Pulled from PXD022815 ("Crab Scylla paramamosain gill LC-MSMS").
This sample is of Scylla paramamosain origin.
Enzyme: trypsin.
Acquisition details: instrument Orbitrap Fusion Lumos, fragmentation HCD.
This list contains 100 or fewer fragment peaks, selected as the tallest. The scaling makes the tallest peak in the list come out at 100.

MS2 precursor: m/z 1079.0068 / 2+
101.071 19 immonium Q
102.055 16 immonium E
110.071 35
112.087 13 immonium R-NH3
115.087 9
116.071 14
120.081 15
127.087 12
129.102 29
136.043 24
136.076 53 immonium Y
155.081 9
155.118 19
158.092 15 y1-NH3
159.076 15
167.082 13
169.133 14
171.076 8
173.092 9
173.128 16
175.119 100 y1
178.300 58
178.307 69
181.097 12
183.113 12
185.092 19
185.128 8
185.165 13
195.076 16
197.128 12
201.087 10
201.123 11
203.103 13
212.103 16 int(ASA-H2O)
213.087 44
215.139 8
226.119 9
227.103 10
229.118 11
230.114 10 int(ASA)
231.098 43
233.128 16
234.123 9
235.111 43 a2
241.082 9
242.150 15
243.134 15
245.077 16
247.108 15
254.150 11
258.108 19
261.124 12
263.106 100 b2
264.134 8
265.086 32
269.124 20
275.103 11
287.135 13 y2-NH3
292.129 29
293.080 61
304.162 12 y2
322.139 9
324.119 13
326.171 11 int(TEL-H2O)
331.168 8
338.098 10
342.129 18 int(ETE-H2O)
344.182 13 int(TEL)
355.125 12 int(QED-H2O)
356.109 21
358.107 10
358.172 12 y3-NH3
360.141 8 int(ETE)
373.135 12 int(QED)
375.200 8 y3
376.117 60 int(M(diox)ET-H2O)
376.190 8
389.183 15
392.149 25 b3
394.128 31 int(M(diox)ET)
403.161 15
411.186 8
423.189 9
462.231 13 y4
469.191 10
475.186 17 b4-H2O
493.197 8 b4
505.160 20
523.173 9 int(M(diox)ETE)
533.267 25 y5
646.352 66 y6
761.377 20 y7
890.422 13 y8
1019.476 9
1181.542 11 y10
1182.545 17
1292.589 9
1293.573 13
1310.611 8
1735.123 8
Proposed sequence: VM(diox)ETELLQYQEDLASAER
Match confidence: 85%
Next best: none
Monoisotopic mass: 2155.9943 Da; Precursor error: +2.2 ppm; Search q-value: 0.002; From protein: Myosin motor domain-containing protein (O3P69_018921, A0AAW0SHC1); Residues: 1344-1361; Measured neutral mass: 2155.999 Da; Residues the ladder does not order: V1-M2, E5-Q8, Y9-Q10